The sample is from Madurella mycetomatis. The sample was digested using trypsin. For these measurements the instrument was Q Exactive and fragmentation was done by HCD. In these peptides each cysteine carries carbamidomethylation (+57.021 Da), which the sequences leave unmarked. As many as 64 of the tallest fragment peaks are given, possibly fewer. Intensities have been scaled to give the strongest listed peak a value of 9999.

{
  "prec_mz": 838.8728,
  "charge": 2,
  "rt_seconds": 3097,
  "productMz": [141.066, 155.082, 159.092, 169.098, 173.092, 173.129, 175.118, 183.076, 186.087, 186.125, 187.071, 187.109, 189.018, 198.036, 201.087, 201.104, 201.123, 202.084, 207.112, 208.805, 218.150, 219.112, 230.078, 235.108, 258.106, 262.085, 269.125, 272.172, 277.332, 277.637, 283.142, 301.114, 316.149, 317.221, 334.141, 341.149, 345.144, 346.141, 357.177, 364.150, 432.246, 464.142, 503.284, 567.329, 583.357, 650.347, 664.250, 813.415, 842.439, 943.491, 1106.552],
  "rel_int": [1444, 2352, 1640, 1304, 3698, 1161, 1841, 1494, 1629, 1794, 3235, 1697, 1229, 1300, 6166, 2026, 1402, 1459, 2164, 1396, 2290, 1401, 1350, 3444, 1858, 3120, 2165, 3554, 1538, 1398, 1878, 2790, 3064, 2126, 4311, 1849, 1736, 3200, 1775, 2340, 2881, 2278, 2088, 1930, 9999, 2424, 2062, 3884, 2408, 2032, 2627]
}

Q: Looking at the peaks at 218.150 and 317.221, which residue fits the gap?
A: Peak-to-peak difference 99.071; matches valine (V), residue mass 99.068.

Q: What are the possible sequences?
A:
1) EAYANDAEYFADVAK - 99%

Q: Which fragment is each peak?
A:
| m/z | ion |
|---|---|
| 173.092 | a2+ |
| 183.076 | b2-H2O+ |
| 201.087 | b2+ |
| 201.123 | y2-NH3+ |
| 218.150 | y2+ |
| 301.114 | internal AND |
| 317.221 | y3+ |
| 334.141 | internal FAD |
| 346.141 | b3-H2O+ |
| 357.177 | internal ADVA |
| 364.150 | b3+ |
| 432.246 | y4+ |
| 503.284 | y5+ |
| 650.347 | y6+ |
| 664.250 | b6+ |
| 813.415 | y7+ |

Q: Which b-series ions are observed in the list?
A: b2, b3 and b6.

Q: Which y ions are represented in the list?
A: y2, y3, y4, y5, y6 and y7.